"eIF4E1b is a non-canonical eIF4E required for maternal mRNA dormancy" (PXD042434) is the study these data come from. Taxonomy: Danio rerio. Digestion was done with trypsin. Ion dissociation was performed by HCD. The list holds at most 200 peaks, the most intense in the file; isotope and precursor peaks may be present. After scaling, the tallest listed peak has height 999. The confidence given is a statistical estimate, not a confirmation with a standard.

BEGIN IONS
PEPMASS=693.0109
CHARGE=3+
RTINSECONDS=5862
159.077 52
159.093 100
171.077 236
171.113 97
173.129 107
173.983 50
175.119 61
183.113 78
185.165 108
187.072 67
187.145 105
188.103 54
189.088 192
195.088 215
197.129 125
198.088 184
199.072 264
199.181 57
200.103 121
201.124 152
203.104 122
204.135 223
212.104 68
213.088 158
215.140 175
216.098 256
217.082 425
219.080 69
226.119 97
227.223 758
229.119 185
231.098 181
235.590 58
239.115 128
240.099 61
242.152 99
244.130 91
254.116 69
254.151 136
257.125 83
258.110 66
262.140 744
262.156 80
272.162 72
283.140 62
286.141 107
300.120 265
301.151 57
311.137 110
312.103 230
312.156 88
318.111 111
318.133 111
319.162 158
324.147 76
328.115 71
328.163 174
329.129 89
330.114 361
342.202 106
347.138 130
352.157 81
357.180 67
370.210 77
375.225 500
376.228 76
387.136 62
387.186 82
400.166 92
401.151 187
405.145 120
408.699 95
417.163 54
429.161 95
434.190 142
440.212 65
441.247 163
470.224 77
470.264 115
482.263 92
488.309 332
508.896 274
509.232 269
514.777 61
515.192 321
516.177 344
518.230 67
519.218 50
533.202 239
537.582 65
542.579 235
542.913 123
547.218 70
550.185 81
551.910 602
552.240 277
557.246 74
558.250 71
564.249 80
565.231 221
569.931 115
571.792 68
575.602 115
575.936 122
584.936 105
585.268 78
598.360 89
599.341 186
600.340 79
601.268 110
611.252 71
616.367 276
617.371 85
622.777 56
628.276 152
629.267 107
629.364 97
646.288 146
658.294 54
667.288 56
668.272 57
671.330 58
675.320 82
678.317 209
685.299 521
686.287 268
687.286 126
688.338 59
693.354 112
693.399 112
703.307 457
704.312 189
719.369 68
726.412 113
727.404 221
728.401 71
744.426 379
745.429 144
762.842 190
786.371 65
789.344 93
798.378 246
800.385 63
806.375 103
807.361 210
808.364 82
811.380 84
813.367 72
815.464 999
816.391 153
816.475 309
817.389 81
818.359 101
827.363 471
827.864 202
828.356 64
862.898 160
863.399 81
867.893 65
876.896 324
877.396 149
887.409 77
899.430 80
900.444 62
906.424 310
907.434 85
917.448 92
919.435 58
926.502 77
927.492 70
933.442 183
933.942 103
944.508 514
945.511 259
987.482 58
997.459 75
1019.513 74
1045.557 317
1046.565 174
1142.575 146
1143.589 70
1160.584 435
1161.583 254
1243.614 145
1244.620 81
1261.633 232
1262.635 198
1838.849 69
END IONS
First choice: QSMADLGLTDTEAQQLLDK
Match probability: 0.99
Next best: none
Modifications: none
Molecular formula: C86H145N23O34S
Theoretical neutral mass: 2076.0045 Da
Precursor mass error: +3.1 ppm
Cleavages seen: 15 of 18
Taxon: Danio rerio
Peak labels: 262.140 is y2; 375.225 is y3; 488.309 is y4; 616.367 is y5; 744.426 is y6; 815.464 is y7; 944.508 is y8; 1045.557 is y9; 1160.584 is y10; 1261.633 is y11; 216.098 is b2; 347.138 is b3; 533.202 is b5; 646.288 is b6; 703.307 is b7; 816.391 is b8; 917.448 is b9; 244.130 is y2-H2O; 598.360 is y5-H2O; 599.341 is y5-NH3; 726.412 is y6-H2O; 727.404 is y6-NH3; 926.502 is y8-H2O; 1142.575 is y10-H2O; 571.792 is y10-H2O^2; 1243.614 is y11-H2O; 198.088 is b2-H2O; 199.072 is b2-NH3; 329.129 is b3-H2O; 330.114 is b3-NH3; 400.166 is b4-H2O; 401.151 is b4-NH3; 515.192 is b5-H2O; 516.177 is b5-NH3; 628.276 is b6-H2O; 629.267 is b6-NH3; 685.299 is b7-H2O; 686.287 is b7-NH3; 798.378 is b8-H2O; 899.430 is b9-H2O; 188.103 is a2; 159.077 is internal AD-CO; 171.113 is internal LG; 187.072 is internal AD; 187.145 is internal LT-CO; 189.088 is internal TD-CO; 197.129 is internal LT-H2O; 200.103 is internal AQ; 201.124 is internal DL-CO; 203.104 is internal TE-CO; 213.088 is internal TE-H2O; 215.140 is internal LT; 217.082 is internal TD; 219.080 is internal SM; 229.119 is internal DL; 231.098 is internal TE; 242.152 is internal QL; 254.151 is internal GLT-H2O; 257.125 is internal QQ; 272.162 is internal GLT; 286.141 is internal DLG; 300.120 is internal TDT-H2O; 318.111 is internal MAD; 318.133 is internal TDT; 328.163 is internal AQQ; 342.202 is internal LLD; 357.180 is internal ADLG; 370.210 is internal QQL; 387.186 is internal GLTD; 405.145 is internal SMAD; 417.163 is internal DTEA; 441.247 is internal AQQL; 470.264 is internal QLLD; 376.228 is y3 iso1; 600.340 is y5-NH3 iso1; 617.371 is y5 iso1; 687.286 is b7-NH3 iso1; 704.312 is b7 iso1; 728.401 is y6-NH3 iso1; 745.429 is y6 iso1; 816.475 is y7 iso1; 817.389 is b8 iso1; 945.511 is y8 iso1; 1046.565 is y9 iso1; 1143.589 is y10-H2O iso1; 1161.583 is y10 iso1; 1244.620 is y11-H2O iso1; 1262.635 is y11 iso1